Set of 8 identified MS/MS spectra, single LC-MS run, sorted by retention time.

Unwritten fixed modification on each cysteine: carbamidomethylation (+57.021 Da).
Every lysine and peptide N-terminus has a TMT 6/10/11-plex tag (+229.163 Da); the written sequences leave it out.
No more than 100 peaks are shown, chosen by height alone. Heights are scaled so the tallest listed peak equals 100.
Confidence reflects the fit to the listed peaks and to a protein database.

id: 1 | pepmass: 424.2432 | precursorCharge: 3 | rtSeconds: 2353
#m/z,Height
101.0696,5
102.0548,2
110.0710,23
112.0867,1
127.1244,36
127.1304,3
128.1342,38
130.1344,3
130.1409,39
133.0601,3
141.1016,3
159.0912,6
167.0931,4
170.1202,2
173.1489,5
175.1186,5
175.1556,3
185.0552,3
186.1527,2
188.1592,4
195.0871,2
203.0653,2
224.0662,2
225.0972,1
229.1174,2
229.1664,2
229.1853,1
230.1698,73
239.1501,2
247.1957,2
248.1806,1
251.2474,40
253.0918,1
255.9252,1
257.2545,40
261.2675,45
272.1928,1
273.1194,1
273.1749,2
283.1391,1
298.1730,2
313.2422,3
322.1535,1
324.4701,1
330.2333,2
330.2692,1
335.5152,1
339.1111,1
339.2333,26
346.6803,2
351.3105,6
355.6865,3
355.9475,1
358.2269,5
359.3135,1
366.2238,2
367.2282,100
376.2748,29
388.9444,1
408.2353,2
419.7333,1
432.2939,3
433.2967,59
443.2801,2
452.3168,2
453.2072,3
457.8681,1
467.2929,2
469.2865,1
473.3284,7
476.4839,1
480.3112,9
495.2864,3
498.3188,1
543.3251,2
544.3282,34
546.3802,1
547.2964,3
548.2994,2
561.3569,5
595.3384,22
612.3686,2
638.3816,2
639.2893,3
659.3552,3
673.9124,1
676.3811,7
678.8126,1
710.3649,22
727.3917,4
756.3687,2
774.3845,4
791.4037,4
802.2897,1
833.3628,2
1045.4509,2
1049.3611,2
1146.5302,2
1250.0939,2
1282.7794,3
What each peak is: 376.2748 y1, 433.2967 y2, 561.3569 y3, 676.3811 y4, 791.4037 y5, 367.2282 b1, 480.3112 b2, 595.3384 b3, 298.1730 b3++, 710.3649 b4, 355.6865 b4++, 544.3282 y3-NH3, 659.3552 y4-NH3, 774.3845 y5-NH3, 346.6803 b4-H2O++, 339.2333 a1, 452.3168 a2, 229.1174 internal LD, 101.0696 Q immonium, 110.0710 H immonium, 230.1698 cleaved tag, 127.1244 reporter ion, 127.1304 reporter ion, 128.1342 reporter ion, 130.1344 reporter ion, 130.1409 reporter ion
Match: HLDDQGK
How sure: 99%

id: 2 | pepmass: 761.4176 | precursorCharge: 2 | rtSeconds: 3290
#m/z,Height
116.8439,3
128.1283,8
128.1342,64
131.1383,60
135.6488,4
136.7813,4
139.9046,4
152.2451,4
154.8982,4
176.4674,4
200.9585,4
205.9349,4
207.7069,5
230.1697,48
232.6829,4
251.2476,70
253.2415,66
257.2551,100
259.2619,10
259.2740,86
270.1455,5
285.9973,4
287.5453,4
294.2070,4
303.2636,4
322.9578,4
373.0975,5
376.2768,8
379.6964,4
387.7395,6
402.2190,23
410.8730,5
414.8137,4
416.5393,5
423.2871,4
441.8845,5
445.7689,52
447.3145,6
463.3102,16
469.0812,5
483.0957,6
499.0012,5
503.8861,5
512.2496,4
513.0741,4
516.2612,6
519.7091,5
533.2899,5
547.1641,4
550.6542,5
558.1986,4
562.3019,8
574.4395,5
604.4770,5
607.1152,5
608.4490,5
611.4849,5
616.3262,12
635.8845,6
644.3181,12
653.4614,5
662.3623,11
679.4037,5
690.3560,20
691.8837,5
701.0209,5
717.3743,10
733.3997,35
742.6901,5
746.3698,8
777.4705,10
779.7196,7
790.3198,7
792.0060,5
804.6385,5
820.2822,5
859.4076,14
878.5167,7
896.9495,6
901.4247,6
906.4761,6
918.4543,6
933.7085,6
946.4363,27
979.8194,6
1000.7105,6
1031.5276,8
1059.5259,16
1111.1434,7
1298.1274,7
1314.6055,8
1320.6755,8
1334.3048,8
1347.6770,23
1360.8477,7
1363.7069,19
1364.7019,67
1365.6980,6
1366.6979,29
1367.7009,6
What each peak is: 376.2768 y1, 463.3102 y2, 777.4705 y5, 878.5167 y6, 402.2190 b2, 516.2612 b3, 644.3181 b4, 859.4076 b6, 946.4363 b7, 1059.5259 b8, 616.3262 a4, 918.4543 a7, 1031.5276 a8, 230.1697 cleaved tag, 128.1283 reporter ion, 128.1342 reporter ion, 131.1383 reporter ion
Match: GDNQTNSISK
How sure: 90%

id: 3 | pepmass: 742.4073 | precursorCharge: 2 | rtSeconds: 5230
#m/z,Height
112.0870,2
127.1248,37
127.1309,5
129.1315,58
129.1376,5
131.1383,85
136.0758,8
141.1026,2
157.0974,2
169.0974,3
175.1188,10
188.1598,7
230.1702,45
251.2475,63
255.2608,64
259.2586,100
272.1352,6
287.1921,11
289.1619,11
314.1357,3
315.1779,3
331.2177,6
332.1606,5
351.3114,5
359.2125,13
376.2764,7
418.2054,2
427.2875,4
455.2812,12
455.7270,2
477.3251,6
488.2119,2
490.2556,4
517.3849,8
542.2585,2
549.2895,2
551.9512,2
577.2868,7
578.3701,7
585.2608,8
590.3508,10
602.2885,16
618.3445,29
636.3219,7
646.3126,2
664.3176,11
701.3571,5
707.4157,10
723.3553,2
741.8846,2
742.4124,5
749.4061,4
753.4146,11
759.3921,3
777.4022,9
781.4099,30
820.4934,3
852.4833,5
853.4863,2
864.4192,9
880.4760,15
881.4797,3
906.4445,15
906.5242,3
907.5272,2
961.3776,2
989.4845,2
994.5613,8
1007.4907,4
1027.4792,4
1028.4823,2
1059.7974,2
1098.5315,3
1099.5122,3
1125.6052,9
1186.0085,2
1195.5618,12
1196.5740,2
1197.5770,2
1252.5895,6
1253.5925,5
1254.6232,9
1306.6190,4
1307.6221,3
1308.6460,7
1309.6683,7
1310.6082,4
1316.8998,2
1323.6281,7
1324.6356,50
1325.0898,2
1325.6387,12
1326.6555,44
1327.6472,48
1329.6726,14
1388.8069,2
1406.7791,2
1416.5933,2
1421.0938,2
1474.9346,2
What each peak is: 376.2764 y1, 477.3251 y2, 578.3701 y3, 707.4157 y4, 820.4934 y5, 994.5613 y7, 1125.6052 y8, 359.2125 b1, 490.2556 b2, 577.2868 b3, 664.3176 b4, 777.4022 b5, 906.4445 b6, 1007.4907 b7, 646.3126 b4-H2O, 759.3921 b5-H2O, 989.4845 b7-H2O, 331.2177 a1, 549.2895 a3, 636.3219 a4, 749.4061 a5, 742.4124 precursor++, 230.1702 cleaved tag, 127.1248 reporter ion, 127.1309 reporter ion, 129.1315 reporter ion, 129.1376 reporter ion, 131.1383 reporter ion
Match: EMSSIETTK
How sure: 90%

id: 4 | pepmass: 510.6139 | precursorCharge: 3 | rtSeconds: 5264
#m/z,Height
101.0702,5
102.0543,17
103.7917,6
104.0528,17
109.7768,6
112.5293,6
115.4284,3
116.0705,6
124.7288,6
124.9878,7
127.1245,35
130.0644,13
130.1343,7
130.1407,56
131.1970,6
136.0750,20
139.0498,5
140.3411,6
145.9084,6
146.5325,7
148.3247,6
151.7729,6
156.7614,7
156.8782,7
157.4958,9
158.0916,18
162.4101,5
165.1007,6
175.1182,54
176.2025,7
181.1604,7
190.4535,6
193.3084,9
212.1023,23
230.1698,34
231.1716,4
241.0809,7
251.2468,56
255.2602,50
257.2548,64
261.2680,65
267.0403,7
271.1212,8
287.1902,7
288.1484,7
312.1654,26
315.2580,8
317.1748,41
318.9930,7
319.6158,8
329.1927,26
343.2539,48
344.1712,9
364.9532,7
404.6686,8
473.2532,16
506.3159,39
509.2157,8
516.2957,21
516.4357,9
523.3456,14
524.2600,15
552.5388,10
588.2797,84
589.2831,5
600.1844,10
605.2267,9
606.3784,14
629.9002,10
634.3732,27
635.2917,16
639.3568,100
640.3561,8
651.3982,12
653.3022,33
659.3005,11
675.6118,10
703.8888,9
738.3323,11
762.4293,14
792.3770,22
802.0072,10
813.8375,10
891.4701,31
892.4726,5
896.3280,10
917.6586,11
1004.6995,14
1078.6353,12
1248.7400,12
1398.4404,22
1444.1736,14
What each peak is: 175.1182 y1, 329.1927 y3, 165.1007 y3++, 639.3568 y6, 343.2539 b1, 506.3159 b2, 634.3732 b3, 762.4293 b4, 891.4701 b5, 158.0916 y1-NH3, 312.1654 y3-NH3, 315.2580 a1, 606.3784 a3, 101.0702 Q immonium, 102.0543 E immonium, 136.0750 Y immonium, 230.1698 cleaved tag, 127.1245 reporter ion, 130.1343 reporter ion, 130.1407 reporter ion, 231.1716 cleaved tag isotope, 640.3561 y6 isotope, 892.4726 b5 isotope
Match: IYQQEPNVPGR
How sure: 99%
Likely interfering peptide: GGEDMREYWR, charge 3, m/z 509.91; its peaks: 473.2532 b3, 524.2600 y3, 588.2797 b4, 653.3022 y4

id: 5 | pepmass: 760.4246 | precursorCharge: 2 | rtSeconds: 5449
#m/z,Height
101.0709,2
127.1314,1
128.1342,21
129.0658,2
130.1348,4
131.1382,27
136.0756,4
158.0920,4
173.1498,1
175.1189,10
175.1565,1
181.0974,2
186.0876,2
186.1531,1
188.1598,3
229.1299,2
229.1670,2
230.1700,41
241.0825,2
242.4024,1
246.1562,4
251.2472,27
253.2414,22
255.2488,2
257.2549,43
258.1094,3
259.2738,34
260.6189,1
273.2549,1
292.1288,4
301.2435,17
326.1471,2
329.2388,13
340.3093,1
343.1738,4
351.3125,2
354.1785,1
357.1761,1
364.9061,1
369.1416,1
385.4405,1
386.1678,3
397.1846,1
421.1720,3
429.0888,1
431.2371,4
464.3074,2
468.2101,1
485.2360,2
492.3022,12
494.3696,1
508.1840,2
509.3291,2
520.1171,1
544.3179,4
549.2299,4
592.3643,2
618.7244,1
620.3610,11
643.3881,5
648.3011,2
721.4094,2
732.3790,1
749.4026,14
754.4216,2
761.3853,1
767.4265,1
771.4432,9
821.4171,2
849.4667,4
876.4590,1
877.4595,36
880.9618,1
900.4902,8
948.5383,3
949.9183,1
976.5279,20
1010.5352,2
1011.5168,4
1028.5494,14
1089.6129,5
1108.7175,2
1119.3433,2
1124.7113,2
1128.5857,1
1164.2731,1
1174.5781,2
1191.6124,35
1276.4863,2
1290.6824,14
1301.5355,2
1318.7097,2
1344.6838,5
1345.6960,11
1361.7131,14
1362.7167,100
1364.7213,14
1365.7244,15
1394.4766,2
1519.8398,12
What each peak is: 175.1189 y1, 246.1562 y2, 431.2371 y4, 544.3179 y5, 643.3881 y6, 771.4432 y7, 900.4902 y8, 1028.5494 y9, 1191.6124 y10, 329.2388 b1, 492.3022 b2, 620.3610 b3, 749.4026 b4, 877.4595 b5, 976.5279 b6, 1089.6129 b7, 158.0920 y1-NH3, 229.1299 y2-NH3, 343.1738 y3-NH3, 754.4216 y7-NH3, 1010.5352 y9-H2O, 1011.5168 y9-NH3, 1174.5781 y10-NH3, 732.3790 b4-NH3, 301.2435 a1, 464.3074 a2, 592.3643 a3, 721.4094 a4, 849.4667 a5, 948.5383 a6, 1519.8398 precursor, 357.1761 internal EQV, 386.1678 internal QEQ, 421.1720 internal YQE, 485.2360 internal QEQV, 549.2299 internal YQEQ, 101.0709 Q immonium, 136.0756 Y immonium, 230.1700 cleaved tag, 127.1314 reporter ion, 128.1342 reporter ion, 130.1348 reporter ion, 131.1382 reporter ion
Match: VYQEQVIANAR
How sure: 99%

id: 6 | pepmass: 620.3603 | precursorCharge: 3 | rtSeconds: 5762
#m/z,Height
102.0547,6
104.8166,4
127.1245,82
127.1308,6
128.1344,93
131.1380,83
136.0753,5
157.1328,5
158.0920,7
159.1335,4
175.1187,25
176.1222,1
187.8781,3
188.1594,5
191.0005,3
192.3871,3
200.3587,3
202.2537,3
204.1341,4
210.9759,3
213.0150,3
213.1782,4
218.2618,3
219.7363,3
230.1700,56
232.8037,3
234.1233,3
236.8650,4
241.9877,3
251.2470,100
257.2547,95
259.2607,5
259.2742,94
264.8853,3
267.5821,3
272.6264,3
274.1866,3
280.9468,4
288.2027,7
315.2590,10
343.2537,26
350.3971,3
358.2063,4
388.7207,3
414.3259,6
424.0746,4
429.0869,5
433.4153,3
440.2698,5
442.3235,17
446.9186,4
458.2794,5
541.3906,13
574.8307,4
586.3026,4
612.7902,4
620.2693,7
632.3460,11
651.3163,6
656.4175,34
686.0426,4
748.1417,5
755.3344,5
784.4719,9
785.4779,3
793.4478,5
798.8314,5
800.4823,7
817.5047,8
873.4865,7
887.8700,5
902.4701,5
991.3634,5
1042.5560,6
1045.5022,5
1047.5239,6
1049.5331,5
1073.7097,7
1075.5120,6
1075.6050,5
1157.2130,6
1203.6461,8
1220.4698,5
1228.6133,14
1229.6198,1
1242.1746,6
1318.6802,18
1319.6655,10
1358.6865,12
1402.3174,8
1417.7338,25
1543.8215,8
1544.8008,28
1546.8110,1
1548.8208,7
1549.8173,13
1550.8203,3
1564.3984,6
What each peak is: 175.1187 y1, 274.1866 y2, 817.5047 y5, 1075.6050 y7, 1203.6461 y8, 1318.6802 y9, 1417.7338 y10, 343.2537 b1, 442.3235 b2, 541.3906 b3, 656.4175 b4, 784.4719 b5, 1042.5560 b7, 1228.6133 b9, 793.4478 b10++, 158.0920 y1-NH3, 800.4823 y5-NH3, 651.3163 y9-NH3++, 315.2590 a1, 414.3259 a2, 102.0547 E immonium, 230.1700 cleaved tag, 127.1245 reporter ion, 127.1308 reporter ion, 128.1344 reporter ion, 131.1380 reporter ion, 176.1222 y1 isotope, 785.4779 b5 isotope, 1229.6198 b9 isotope
Match: LVVDQEEADKVR
How sure: 99%

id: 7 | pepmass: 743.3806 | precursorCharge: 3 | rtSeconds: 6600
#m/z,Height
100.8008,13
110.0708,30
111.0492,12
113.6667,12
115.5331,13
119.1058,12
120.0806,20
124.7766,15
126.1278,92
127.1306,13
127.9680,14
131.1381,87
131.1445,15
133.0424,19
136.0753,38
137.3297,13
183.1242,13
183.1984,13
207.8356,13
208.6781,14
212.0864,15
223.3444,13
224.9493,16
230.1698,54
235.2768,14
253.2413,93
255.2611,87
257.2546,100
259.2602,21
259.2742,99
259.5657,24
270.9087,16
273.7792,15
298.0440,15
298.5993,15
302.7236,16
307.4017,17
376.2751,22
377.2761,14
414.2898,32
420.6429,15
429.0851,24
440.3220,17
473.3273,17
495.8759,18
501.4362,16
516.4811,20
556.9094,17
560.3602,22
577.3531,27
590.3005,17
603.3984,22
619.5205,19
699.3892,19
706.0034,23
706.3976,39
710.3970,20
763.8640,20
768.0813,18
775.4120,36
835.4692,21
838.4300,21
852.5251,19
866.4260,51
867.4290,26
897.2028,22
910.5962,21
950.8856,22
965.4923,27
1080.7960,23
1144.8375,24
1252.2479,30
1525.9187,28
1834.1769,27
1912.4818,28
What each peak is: 376.2751 y1, 835.4692 y6, 414.2898 b2, 577.3531 b3, 706.3976 b4, 866.4260 b5, 965.4923 b6, 560.3602 y3-H2O, 838.4300 a5, 133.0424 C(cam) immonium, 136.0753 Y immonium, 230.1698 cleaved tag, 126.1278 reporter ion, 127.1306 reporter ion, 131.1381 reporter ion, 131.1445 reporter ion, 867.4290 b5 isotope
Match: AIYECVANNEAGETTK
How sure: 90%

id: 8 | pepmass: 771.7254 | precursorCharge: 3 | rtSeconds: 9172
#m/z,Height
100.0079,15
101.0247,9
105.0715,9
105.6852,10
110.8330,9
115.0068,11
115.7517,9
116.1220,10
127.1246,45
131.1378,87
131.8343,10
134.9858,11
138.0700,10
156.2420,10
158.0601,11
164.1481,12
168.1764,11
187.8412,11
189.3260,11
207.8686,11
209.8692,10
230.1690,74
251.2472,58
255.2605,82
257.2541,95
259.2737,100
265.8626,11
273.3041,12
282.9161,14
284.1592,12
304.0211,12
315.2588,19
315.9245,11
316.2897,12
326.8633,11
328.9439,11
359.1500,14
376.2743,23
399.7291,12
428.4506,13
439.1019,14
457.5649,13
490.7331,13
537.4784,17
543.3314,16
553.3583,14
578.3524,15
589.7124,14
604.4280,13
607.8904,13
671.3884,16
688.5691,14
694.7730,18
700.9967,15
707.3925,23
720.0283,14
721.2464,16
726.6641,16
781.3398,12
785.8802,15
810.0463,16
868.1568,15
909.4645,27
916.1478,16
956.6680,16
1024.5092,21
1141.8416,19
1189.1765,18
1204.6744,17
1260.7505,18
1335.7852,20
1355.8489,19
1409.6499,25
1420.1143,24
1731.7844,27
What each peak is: 376.2743 y1, 578.3524 y3, 707.3925 y4, 909.4645 y6, 543.3314 b3, 671.3884 b4, 315.2588 a1, 230.1690 cleaved tag, 127.1246 reporter ion, 131.1378 reporter ion
Match: IAEQAERFDDMAEAMK
How sure: 90%

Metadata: The origin of the sample is Mytilus galloprovincialis. Sample details: run type: fraction series; material: gills; mixed conditions: control, solvent control (acetone) and TDCPP 10 µg/L at 7 and 28 days; extract: high pH reversed-phase peptide fraction; fraction: fraction 3. The sample was digested using trypsin. Acquisition was done on LTQ Orbitrap Elite.